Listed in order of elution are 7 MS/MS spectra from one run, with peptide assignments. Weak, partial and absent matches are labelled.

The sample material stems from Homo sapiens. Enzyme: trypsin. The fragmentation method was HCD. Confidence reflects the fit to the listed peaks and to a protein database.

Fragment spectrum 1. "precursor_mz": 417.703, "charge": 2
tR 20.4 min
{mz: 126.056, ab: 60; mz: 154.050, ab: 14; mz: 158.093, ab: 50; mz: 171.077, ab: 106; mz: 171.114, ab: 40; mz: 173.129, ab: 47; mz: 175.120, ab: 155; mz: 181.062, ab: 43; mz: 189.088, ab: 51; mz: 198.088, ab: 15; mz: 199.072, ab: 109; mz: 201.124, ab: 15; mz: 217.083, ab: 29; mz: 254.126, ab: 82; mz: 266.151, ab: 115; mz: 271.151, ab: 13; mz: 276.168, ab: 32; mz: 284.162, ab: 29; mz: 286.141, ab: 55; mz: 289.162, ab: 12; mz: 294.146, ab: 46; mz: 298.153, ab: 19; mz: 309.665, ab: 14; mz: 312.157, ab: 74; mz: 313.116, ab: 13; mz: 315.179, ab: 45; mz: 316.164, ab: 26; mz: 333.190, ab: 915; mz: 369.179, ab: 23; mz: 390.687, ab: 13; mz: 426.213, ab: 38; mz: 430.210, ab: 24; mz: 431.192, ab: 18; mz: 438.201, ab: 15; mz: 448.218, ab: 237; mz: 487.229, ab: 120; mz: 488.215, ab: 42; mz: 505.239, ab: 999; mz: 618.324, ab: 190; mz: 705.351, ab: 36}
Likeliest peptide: ESLGDGTR [99%]
Mods: none | Monoisotopic mass: 833.3879 Da | Backbone bonds with an ion: 7 of 7 | Protein's organism: Homo sapiens
Peaks accounted for: 175.120 is y1, 276.168 is y2, 333.190 is y3, 448.218 is y4, 505.239 is y5, 618.324 is y6, 309.665 is y6(2+), 705.351 is y7, 217.083 is b2, 158.093 is y1-NH3, 315.179 is y3-H2O, 316.164 is y3-NH3, 430.210 is y4-H2O, 431.192 is y4-NH3, 487.229 is y5-H2O, 488.215 is y5-NH3, 199.072 is b2-H2O, 312.157 is b3-H2O, 369.179 is b4-H2O, 189.088 is a2, 171.114 is LG internal, 173.129 is SL-CO internal, 201.124 is SL internal, 286.141 is LGD internal

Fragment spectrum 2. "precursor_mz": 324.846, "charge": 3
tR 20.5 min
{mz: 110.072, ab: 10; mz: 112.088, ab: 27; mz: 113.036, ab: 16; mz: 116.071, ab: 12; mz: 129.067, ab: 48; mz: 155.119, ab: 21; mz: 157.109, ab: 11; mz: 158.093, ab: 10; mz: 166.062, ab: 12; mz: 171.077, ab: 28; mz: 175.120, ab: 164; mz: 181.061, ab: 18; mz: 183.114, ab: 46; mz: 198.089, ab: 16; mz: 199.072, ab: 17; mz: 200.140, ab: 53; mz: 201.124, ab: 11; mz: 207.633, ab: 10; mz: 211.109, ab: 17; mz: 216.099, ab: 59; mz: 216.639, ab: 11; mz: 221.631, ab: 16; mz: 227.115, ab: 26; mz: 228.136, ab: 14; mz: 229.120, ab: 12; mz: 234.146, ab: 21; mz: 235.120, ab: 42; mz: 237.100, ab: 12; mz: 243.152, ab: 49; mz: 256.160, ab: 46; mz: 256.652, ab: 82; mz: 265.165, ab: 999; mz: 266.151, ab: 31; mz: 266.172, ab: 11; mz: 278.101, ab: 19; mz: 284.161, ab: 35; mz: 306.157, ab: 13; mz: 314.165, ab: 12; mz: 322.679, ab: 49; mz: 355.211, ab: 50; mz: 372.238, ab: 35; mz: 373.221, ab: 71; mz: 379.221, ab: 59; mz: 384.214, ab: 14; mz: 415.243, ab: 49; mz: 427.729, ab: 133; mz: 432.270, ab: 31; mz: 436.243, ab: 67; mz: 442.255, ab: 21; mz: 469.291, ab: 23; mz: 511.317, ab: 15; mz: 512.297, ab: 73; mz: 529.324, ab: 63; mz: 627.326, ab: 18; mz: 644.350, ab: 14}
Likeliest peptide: TNIDPTRR [99%]
Mods: none | Monoisotopic mass: 971.5148 Da | Backbone bonds with an ion: 6 of 7 | Protein's organism: Homo sapiens
Peaks accounted for: 175.120 is y1, 432.270 is y3, 216.639 is y3(2+), 529.324 is y4, 265.165 is y4(2+), 644.350 is y5, 322.679 is y5(2+), 379.221 is y6(2+), 436.243 is y7(2+), 216.099 is b2, 157.109 is y1-H2O, 158.093 is y1-NH3, 415.243 is y3-NH3, 207.633 is y3-H2O(2+), 511.317 is y4-H2O, 512.297 is y4-NH3, 256.160 is y4-H2O(2+), 256.652 is y4-NH3(2+), 627.326 is y5-NH3, 314.165 is y5-NH3(2+), 427.729 is y7-NH3(2+), 198.089 is b2-H2O, 199.072 is b2-NH3, 200.140 is NI-CO internal, 201.124 is ID-CO internal, 228.136 is NI internal, 229.120 is ID internal, 355.211 is PTR internal, 112.088 is Imm-R-NH3

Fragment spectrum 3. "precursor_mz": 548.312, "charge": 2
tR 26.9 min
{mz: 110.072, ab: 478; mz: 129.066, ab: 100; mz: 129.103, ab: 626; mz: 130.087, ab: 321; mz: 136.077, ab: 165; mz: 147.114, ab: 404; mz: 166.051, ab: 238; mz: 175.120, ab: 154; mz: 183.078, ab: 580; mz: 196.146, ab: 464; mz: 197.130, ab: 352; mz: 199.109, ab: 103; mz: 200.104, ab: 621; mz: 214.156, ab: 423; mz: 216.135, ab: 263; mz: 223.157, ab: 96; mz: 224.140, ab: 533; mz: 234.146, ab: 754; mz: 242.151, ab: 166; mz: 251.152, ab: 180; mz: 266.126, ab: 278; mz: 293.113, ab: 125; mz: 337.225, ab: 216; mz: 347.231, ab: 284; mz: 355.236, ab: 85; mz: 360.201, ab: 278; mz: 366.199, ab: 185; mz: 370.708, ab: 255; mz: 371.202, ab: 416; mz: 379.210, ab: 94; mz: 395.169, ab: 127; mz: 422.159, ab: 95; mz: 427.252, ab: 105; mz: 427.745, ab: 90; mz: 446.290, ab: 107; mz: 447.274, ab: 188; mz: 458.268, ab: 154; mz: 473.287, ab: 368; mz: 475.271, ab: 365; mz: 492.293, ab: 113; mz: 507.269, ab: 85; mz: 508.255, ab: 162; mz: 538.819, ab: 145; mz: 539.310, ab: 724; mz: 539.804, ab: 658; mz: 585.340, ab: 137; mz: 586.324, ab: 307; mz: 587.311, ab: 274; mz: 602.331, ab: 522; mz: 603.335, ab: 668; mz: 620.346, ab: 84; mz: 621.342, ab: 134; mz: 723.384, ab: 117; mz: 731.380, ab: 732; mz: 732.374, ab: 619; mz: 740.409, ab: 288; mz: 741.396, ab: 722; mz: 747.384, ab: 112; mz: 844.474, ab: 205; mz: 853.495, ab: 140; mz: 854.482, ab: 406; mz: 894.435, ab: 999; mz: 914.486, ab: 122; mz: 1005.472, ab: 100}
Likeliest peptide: QLIHQ[Deamidated]QLSK [55%]; alternatively QLIHQQ[Deamidated]LSK [40%]
Protein's organism: Homo sapiens
Peaks accounted for for the first candidate: 147.114 is y1, 234.146 is y2, 347.231 is y3, 741.396 is y6, 371.202 is y6(2+), 854.482 is y7, 427.745 is y7(2+), 242.151 is b2, 355.236 is b3, 492.293 is b4, 621.342 is b5, 129.103 is y1-H2O, 130.087 is y1-NH3, 216.135 is y2-H2O, 458.268 is y4-NH3, 586.324 is y5-H2O, 587.311 is y5-NH3, 723.384 is y6-H2O, 224.140 is b2-H2O, 337.225 is b3-H2O, 475.271 is b4-NH3, 603.335 is b5-H2O, 731.380 is b6-H2O, 732.374 is b6-NH3, 366.199 is b6-H2O(2+), 844.474 is b7-H2O, 214.156 is a2, 539.310 is precursor-H2O(2+), 539.804 is precursor-NH3(2+), 223.157 is IH-CO internal, 251.152 is IH internal, 395.169 is HQ[Deamidated]Q internal, 508.255 is IHQ[Deamidated]Q internal, 110.072 is Imm-H

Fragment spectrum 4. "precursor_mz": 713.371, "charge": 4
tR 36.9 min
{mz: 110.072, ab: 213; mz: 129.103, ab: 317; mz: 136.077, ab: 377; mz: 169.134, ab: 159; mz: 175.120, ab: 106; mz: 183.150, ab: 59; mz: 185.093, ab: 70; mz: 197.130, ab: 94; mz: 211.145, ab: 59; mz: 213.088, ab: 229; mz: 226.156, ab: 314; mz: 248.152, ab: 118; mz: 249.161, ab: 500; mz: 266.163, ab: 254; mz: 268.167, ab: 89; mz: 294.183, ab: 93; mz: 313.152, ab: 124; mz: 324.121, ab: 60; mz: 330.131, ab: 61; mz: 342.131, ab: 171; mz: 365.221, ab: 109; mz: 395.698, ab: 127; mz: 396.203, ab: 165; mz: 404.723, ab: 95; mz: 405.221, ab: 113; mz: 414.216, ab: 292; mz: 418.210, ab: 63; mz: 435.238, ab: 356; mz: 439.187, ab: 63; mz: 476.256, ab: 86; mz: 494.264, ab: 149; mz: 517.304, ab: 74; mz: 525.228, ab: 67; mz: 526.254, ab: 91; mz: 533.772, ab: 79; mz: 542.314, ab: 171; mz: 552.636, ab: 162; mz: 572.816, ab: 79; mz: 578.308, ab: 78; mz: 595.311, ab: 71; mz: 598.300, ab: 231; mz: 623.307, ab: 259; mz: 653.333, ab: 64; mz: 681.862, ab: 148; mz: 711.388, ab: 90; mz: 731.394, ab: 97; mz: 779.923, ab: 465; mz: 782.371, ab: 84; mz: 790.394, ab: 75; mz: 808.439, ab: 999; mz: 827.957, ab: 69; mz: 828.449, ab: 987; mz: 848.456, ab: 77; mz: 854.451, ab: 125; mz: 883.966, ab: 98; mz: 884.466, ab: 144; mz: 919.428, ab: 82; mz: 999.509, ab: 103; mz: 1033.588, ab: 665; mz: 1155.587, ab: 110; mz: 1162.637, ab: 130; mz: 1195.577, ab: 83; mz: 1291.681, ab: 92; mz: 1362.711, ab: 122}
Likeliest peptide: YIHKPTNPDEPPVAEQ[Deamidated]PKPLYPYR [99%]
Mods: deamidation on Q16 | Monoisotopic mass: 2849.4388 Da | Backbone bonds with an ion: 17 of 23 | Protein's organism: Homo sapiens
Peaks accounted for: 175.120 is y1, 435.238 is y3, 598.300 is y4, 711.388 is y5, 808.439 is y6, 404.723 is y6(2+), 1033.588 is y8, 517.304 is y8(2+), 1162.637 is y9, 1291.681 is y10, 1362.711 is y11, 681.862 is y11(2+), 731.394 is y12(2+), 779.923 is y13(2+), 828.449 is y14(2+), 552.636 is y14(3+), 414.216 is b3, 542.314 is b4, 854.451 is b7, 476.256 is b8(2+), 533.772 is b9(2+), 1195.577 is b10, 418.210 is y3-NH3, 883.966 is y15-H2O(2+), 884.466 is y15-NH3(2+), 396.203 is b3-H2O, 249.161 is a2, 169.134 is PV-CO internal, 183.150 is PL-CO internal, 185.093 is PD-CO internal, 197.130 is PV internal, 211.145 is PL internal, 213.088 is PD internal, 226.156 is KP internal, 266.163 is HK internal, 268.167 is PVA internal, 294.183 is PPV internal, 313.152 is PTN internal, 324.121 is PDE-H2O internal, 330.131 is AEQ[Deamidated] internal, 342.131 is PDE internal, 365.221 is PPVA internal, 439.187 is PDEP internal, 494.264 is PPVAE internal, 526.254 is PVAEQ[Deamidated] internal, 623.307 is PPVAEQ[Deamidated] internal, 110.072 is Imm-H, 136.077 is Imm-Y

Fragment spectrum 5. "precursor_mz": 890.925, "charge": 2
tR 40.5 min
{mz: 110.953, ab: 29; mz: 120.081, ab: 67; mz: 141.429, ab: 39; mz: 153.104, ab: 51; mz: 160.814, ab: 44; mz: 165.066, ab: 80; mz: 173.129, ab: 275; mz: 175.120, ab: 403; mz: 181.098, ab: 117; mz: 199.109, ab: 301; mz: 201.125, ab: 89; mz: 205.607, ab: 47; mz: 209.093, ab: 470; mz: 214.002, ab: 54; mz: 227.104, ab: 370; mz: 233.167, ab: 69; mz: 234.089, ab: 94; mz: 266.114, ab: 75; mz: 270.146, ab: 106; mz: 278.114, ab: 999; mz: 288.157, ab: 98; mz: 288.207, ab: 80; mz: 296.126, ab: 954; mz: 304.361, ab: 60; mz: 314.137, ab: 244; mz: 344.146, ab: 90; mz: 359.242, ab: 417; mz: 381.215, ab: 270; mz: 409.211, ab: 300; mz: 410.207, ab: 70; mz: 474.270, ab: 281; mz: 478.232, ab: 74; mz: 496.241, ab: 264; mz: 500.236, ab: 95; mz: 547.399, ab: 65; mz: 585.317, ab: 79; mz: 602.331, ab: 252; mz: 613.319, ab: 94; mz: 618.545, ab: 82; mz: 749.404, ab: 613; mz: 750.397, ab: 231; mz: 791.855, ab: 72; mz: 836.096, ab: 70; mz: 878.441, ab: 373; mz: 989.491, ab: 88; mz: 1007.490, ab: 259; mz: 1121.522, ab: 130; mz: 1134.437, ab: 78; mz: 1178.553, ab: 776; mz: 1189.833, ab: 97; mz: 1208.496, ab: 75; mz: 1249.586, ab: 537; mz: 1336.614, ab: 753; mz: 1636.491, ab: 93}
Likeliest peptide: [Acetyl]-TTSISAGNEEFQDAIR [99%]
Mods: acetylation on the N-terminus | Monoisotopic mass: 1779.8275 Da | Backbone bonds with an ion: 12 of 15 | Protein's organism: Homo sapiens
Peaks accounted for: 175.120 is y1, 288.207 is y2, 359.242 is y3, 474.270 is y4, 602.331 is y5, 749.404 is y6, 878.441 is y7, 1007.490 is y8, 1121.522 is y9, 1178.553 is y10, 1249.586 is y11, 1336.614 is y12, 227.104 is b2-H2O, 314.137 is b3-H2O, 173.129 is SI-CO internal, 201.125 is SI internal, 270.146 is SIS-H2O internal, 288.157 is SIS internal, 120.081 is Imm-F

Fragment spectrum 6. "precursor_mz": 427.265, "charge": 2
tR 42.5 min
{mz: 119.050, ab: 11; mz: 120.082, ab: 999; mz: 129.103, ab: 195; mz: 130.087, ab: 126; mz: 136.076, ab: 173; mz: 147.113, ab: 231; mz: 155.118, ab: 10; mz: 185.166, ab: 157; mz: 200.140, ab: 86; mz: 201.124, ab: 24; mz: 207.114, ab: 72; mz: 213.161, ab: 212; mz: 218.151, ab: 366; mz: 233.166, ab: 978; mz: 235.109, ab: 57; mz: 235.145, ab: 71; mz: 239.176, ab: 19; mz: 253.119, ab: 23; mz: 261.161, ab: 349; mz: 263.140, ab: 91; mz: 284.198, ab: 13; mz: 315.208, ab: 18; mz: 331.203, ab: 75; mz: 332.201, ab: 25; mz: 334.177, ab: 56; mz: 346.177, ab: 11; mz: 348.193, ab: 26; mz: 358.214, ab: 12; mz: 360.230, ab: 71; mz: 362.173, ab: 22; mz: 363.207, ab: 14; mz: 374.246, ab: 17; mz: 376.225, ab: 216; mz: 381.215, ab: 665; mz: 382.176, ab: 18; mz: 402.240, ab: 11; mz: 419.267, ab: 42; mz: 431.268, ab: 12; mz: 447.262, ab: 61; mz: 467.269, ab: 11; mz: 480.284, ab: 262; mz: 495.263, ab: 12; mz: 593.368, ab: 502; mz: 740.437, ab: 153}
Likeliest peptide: LFLVYAK [99%]
Mods: none | Monoisotopic mass: 852.5109 Da | Backbone bonds with an ion: 6 of 6 | Protein's organism: Homo sapiens
Peaks accounted for: 147.113 is y1, 218.151 is y2, 381.215 is y3, 480.284 is y4, 593.368 is y5, 740.437 is y6, 261.161 is b2, 374.246 is b3, 129.103 is y1-H2O, 130.087 is y1-NH3, 200.140 is y2-H2O, 201.124 is y2-NH3, 363.207 is y3-H2O, 233.166 is a2, 185.166 is LV-CO internal, 207.114 is YA-CO internal, 213.161 is LV internal, 235.109 is YA internal, 235.145 is VY-CO internal, 263.140 is VY internal, 334.177 is VYA internal, 360.230 is FLV internal, 376.225 is LVY internal, 447.262 is LVYA internal, 120.082 is Imm-F, 136.076 is Imm-Y

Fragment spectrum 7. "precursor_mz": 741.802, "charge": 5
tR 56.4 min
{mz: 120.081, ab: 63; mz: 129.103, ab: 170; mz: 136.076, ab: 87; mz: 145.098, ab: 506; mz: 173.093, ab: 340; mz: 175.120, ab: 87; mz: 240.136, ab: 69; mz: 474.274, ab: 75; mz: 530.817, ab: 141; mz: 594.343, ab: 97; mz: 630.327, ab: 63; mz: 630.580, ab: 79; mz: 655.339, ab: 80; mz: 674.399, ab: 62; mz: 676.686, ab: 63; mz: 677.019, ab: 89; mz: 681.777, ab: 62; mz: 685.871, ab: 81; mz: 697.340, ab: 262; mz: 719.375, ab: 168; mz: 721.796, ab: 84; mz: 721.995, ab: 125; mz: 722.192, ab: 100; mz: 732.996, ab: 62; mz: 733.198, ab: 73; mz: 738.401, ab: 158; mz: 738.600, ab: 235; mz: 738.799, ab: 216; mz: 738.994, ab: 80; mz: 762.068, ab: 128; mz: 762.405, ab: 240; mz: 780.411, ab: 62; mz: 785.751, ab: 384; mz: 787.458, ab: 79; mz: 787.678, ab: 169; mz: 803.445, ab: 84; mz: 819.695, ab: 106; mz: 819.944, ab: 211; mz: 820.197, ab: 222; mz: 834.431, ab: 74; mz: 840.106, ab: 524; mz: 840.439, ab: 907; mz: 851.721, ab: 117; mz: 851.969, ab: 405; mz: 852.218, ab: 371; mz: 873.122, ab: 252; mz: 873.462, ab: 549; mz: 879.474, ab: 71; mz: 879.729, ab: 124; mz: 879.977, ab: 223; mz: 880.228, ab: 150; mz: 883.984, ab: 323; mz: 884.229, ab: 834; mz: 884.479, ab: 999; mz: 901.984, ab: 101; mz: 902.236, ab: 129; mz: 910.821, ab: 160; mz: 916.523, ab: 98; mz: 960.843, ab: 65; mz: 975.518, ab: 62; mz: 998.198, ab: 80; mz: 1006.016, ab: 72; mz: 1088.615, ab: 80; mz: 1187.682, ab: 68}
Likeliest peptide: TAEKERLFLVYAKQWWREYLQIRPSHNSR [90%]
Mods: none | Monoisotopic mass: 3703.9488 Da | Backbone bonds with an ion: 11 of 28 | Protein's organism: Homo sapiens
Peaks accounted for: 175.120 is y1, 697.340 is y6, 685.871 is y11(2+), 676.686 is y15(3+), 719.375 is y16(3+), 762.068 is y17(3+), 785.751 is y18(3+), 840.106 is y19(3+), 873.122 is y20(3+), 910.821 is y21(3+), 173.093 is b2, 1088.615 is b9, 1187.682 is b10, 594.343 is b10(2+), 1006.016 is y15-NH3(2+), 145.098 is a2, 738.401 is precursor-NH3(5+), 120.081 is Imm-F, 136.076 is Imm-Y, 677.019 is y15(3+) isotope, 738.600 is precursor-NH3(5+) isotope, 738.799 is precursor-NH3(5+) 2nd isotope, 738.994 is precursor-NH3(5+) 3rd isotope, 762.405 is y17(3+) isotope, 840.439 is y19(3+) isotope, 873.462 is y20(3+) isotope